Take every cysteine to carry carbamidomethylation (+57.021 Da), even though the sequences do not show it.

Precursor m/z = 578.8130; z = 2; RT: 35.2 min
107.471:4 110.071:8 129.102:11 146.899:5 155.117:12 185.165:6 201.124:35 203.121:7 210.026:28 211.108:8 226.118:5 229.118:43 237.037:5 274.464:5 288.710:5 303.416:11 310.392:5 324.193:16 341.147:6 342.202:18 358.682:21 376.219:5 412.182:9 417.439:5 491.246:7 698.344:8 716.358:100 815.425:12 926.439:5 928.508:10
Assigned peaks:
y(1)-H2O: 129.102
a(2): 201.124
b(2)-H2O: 211.108
internal-PQ: 226.118
b(2): 229.118
b(3)-H2O: 324.193
internal-PQD: 341.147
b(3): 342.202
y(7) 2+: 358.682
y(4): 376.219
internal-PQDA: 412.182
y(5): 491.246
y(7)-H2O: 698.344
y(7): 716.358
y(8): 815.425
y(9): 928.508
What it could be:
* EVLVPQDASAK, probability 99%
Modifications: none; Mass error: -1.8 ppm; Bonds covered: 5 of 10; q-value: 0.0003; Observed mass: 1155.611 Da; Order not shown by the fragments: E1-V2, P5-Q6, A8-K11

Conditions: Protein cleavage by trypsin. The fragmentation method was HCD, and the measurements were made on Q Exactive.